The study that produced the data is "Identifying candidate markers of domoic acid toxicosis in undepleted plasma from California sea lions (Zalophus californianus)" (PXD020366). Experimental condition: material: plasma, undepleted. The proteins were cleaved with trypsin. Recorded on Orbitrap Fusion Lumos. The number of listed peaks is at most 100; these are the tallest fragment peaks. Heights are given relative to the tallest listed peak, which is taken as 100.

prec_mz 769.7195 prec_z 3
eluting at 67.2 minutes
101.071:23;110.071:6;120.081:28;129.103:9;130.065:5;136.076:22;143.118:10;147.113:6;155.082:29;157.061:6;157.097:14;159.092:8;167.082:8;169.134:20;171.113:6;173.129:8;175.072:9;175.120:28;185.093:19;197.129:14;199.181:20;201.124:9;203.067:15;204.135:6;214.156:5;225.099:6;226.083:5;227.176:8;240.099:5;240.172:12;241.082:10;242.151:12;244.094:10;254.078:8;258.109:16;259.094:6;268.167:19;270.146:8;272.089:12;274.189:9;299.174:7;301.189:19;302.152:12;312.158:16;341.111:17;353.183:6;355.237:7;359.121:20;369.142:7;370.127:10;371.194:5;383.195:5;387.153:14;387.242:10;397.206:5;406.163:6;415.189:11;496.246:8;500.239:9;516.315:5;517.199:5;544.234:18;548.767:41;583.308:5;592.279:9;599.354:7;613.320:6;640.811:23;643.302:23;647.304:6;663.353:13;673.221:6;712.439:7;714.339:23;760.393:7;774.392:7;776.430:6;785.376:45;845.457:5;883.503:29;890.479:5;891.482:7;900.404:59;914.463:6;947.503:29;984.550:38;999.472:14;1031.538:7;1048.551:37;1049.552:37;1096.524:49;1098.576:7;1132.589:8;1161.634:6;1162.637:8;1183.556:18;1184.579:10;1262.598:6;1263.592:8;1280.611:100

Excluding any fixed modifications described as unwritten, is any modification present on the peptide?
None.

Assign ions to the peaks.
m/z 175.120: y1+
m/z 415.189: y3+
m/z 544.234: y4+
m/z 643.302: y5+
m/z 714.339: y6+
m/z 785.376: y7+
m/z 900.404: y8+
m/z 999.472: y9+
m/z 500.239: y9++
m/z 1096.524: y10+
m/z 548.767: y10++
m/z 1183.556: y11+
m/z 592.279: y11++
m/z 1280.611: y12+
m/z 640.811: y12++
m/z 774.392: y15++
m/z 227.176: b2+
m/z 355.237: b3+
m/z 613.320: b5+
m/z 760.393: b6+
m/z 914.463: b8+
m/z 1262.598: y12-H2O+
m/z 1263.592: y12-NH3+
m/z 199.181: a2+
m/z 143.118: int GI-CO
m/z 155.082: int PG
m/z 157.097: int PS-CO
m/z 167.082: int PS-H2O
m/z 169.134: int PV-CO
m/z 171.113: int GI
m/z 185.093: int PS
m/z 197.129: int PV
m/z 214.156: int LQ-CO
m/z 240.099: int QE-H2O
m/z 241.082: int EE-H2O
m/z 242.151: int LQ
m/z 258.109: int QE
m/z 259.094: int EE
m/z 268.167: int PGI
m/z 302.152: int FPG
m/z 312.158: int PVD
m/z 353.183: int LQE-H2O
m/z 369.142: int QEE-H2O
m/z 371.194: int LQE
m/z 383.195: int PVDA
m/z 387.153: int QEE
m/z 406.163: int EEF
m/z 496.246: int PSPVD
m/z 101.071: imm Q
m/z 110.071: imm H
m/z 120.081: imm F

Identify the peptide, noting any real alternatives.
LLQEEFPGIPSPVDAAVECHR
Reliability: very strong

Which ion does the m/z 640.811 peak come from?
The signal at m/z 640.811 corresponds to y12++, namely the last 12 residues (PSPVDAAVECHR), charge 2+.

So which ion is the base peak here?
m/z 1280.611: y12+, the last 12 residues (PSPVDAAVECHR), charge 1+.

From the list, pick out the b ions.
b2, b3, b5, b6 and b8.